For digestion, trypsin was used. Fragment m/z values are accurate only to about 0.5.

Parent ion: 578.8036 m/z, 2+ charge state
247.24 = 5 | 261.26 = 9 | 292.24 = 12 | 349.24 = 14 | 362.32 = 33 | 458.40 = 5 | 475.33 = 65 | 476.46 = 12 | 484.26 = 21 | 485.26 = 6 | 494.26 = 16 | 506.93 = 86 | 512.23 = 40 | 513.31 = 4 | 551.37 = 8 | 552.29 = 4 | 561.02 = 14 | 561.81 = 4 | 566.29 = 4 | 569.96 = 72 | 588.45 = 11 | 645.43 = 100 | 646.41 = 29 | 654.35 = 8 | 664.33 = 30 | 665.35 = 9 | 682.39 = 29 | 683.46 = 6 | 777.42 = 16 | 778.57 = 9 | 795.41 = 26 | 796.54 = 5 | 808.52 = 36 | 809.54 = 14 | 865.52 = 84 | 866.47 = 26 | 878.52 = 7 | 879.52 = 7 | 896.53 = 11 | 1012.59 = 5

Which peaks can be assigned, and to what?
| m/z | ion |
|---|---|
| 261.26 | y2 |
| 362.32 | y3 |
| 475.33 | y4 |
| 588.45 | y5 |
| 645.43 | y6 |
| 808.52 | y7 |
| 865.52 | y8 |
| 1012.59 | y9 |
| 506.93 | y9^2 |
| 292.24 | b3 |
| 349.24 | b4 |
| 512.23 | b5 |
| 682.39 | b7 |
| 795.41 | b8 |
| 896.53 | b9 |
| 458.40 | y4-NH3 |
| 494.26 | b5-H2O |
| 551.37 | b6-H2O |
| 664.33 | b7-H2O |
| 777.42 | b8-H2O |
| 878.52 | b9-H2O |
| 484.26 | a5 |
| 654.35 | a7 |
| 569.96 | precursor-H2O^2 |
| 476.46 | y4 iso1 |
| 513.31 | b5 iso1 |
| 646.41 | y6 iso1 |
| 665.35 | b7-H2O iso1 |
| 683.46 | b7 iso1 |
| 778.57 | b8-H2O iso1 |
| 796.54 | b8 iso1 |
| 809.54 | y7 iso1 |
| 866.47 | y8 iso1 |

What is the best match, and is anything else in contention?
SGFGYGILTNK
Confidence: 99%

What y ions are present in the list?
y2, y3, y4, y5, y6, y7, y8 and y9.

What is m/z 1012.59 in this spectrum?
m/z: 1012.59 | Ion: y9 | Description: the last 9 residues (FGYGILTNK), charge 1+